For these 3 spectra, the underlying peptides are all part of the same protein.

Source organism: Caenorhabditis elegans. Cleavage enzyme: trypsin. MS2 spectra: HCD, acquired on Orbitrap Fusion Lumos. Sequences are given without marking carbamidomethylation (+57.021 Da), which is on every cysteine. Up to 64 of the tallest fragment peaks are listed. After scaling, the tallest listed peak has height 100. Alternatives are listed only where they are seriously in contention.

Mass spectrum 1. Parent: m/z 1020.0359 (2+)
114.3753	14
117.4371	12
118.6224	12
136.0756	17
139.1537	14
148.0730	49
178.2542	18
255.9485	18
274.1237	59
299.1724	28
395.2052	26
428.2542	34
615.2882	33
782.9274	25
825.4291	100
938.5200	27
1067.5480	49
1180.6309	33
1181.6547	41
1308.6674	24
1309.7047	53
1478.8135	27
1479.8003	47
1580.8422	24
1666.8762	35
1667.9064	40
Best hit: LCVSTGLQIELPIGYYGR, firm
Peak annotations:
395.2052 → y_3
615.2882 → y_5
825.4291 → y_7
938.5200 → y_8
1067.5480 → y_9
1180.6309 → y_10
1478.8135 → y_13
1666.8762 → y_15
274.1237 → b_2
299.1724 → internal-GLQ
136.0756 → imm Y

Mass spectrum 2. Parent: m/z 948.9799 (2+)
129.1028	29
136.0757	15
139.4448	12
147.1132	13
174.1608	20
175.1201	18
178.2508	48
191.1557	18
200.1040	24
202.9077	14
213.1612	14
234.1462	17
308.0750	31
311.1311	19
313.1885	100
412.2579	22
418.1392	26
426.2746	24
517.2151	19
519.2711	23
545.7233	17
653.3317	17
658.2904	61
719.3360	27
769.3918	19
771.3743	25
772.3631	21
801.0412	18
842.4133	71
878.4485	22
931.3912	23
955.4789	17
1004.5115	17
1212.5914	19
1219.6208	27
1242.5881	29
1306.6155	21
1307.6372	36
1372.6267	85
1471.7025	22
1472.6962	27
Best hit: IAQLVCEQIALCTYSK, firm
Peak annotations:
147.1132 → y_1
234.1462 → y_2
658.2904 → y_5
771.3743 → y_6
842.4133 → y_7
1212.5914 → y_10
1372.6267 → y_11
1471.7025 → y_12
313.1885 → b_3
426.2746 → b_4
129.1028 → y_1-H2O
200.1040 → internal-AQ
213.1612 → internal-LV
412.2579 → internal-AQLV
418.1392 → internal-CEQ
136.0757 → imm Y
1472.6962 → y_12 isotope

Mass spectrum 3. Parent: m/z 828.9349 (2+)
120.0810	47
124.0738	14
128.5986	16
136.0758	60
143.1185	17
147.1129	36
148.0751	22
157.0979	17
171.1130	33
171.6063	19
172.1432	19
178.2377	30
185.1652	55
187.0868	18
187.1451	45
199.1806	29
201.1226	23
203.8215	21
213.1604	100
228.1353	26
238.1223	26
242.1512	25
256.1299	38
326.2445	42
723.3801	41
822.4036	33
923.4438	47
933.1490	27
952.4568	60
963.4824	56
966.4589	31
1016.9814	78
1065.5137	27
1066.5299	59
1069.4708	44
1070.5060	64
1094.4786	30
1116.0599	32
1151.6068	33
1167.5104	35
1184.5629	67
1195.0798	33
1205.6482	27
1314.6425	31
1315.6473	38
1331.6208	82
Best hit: VLLFNFTDNAFEVK, firm
Peak annotations:
147.1129 → y_1
822.4036 → y_7
923.4438 → y_8
1070.5060 → y_9
1184.5629 → y_10
1331.6208 → y_11
213.1604 → b_2
326.2445 → b_3
1167.5104 → y_10-NH3
185.1652 → a_2
120.0810 → imm F

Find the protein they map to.
dUTP diphosphatase (dut-1, G5EET2).

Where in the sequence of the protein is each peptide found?
LCVSTGLQIELPIGYYGR (69-86), VLLFNFTDNAFEVK (272-285), IAQLVCEQIALCTYSK (453-468).

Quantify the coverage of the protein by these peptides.
10% of the protein: 48 of 491 residues.